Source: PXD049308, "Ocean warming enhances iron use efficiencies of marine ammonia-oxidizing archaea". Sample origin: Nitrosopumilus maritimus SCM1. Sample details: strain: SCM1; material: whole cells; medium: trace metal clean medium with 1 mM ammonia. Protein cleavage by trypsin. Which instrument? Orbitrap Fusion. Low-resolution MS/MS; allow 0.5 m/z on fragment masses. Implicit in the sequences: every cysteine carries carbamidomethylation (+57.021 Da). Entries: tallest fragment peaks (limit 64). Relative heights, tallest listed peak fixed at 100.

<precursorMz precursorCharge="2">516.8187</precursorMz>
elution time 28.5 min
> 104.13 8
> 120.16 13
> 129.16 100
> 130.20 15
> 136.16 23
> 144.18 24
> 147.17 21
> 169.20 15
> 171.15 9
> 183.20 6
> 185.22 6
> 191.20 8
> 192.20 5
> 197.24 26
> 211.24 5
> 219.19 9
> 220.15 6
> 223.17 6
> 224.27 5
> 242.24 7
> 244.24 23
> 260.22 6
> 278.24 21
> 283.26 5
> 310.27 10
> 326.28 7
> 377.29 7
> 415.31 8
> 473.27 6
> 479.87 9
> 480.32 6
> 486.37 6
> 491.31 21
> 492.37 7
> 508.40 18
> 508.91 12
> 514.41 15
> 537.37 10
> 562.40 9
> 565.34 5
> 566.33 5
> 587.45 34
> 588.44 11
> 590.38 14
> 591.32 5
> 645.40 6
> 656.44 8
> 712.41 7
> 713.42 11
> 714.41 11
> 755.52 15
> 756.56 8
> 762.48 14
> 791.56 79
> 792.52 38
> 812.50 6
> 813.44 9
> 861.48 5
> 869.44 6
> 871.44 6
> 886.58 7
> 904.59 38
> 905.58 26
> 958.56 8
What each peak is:
129.16  y1-H2O
791.56  y7
792.52  y7 isotope
904.59  y8
587.45  y5
905.58  y8 isotope
278.24  y2
147.17  y1
755.52  b7
120.16  imm(F)
588.44  y5 isotope
656.44  b6
756.56  b7 isotope
104.13  imm(M)
242.24  b2
886.58  b8
377.29  y3
260.22  y2-H2O
473.27  y4-NH3
Leading candidate: KIGFPLVMK [confident, 99%]
Modifications: none
Chemical formula: C50H85N11O10S
Monoisotopic mass: 1031.6202 Da
Error: +2.6 ppm
Bond coverage: 6 of 8
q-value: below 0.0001
Source protein: 3-hydroxypropionate--CoA ligase [ADP-forming] (Nmar_1309, A9A2G6)
Taxon: Nitrosopumilus maritimus
Measured neutral mass: 1031.623 Da